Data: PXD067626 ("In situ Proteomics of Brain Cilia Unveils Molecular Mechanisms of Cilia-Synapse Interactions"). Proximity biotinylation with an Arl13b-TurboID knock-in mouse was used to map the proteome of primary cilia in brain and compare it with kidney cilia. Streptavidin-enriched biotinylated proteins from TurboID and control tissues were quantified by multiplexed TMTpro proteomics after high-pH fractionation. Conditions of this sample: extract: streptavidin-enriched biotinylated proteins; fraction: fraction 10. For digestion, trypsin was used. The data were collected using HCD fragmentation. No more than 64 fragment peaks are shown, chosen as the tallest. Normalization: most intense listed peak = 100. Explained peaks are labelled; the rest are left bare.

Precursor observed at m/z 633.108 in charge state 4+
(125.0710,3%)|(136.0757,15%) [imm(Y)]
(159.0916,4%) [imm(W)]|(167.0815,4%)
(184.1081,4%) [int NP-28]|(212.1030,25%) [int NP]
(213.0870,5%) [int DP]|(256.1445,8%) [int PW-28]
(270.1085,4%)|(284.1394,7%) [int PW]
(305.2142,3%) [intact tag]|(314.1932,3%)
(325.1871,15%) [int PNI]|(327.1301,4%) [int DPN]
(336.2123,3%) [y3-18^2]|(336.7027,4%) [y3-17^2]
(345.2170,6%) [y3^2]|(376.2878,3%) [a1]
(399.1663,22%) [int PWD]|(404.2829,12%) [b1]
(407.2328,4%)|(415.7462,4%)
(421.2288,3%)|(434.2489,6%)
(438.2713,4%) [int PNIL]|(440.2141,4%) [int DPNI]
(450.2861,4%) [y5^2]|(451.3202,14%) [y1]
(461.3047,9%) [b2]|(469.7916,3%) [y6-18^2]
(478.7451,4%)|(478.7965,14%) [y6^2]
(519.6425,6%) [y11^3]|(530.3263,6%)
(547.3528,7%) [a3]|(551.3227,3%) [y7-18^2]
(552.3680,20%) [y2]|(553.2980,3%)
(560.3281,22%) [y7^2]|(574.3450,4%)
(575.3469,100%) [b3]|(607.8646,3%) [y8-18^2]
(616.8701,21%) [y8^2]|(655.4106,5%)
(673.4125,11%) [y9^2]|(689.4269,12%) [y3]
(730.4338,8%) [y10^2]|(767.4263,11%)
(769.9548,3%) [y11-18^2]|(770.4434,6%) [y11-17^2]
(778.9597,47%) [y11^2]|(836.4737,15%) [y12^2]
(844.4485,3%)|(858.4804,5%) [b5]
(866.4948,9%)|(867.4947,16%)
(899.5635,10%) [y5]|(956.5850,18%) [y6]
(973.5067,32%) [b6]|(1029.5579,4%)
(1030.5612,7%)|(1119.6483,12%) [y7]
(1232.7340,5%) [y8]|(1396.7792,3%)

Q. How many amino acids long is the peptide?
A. Residue count: 17.

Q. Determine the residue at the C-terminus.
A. Lysine, symbol K.

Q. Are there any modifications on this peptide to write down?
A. Yes. Mods: a TMTpro tag on the N-terminus and a TMTpro tag on K17.

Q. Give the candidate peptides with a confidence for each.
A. [TMTpro]-VGNPWDPNILYGPLHTK[TMTpro] (confident)

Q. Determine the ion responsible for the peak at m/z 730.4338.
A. That's y10^2 at m/z 730.4338, in other words the last 10 residues (NILYGPLHTK), charge 2+.

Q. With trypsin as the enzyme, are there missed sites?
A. Missed cleavages: none.

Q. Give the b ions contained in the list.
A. b1, b2, b3, b5 and b6.

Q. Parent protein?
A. Alpha-aminoadipic semialdehyde dehydrogenase (Aldh7a1, Q9DBF1), residues 359 to 375.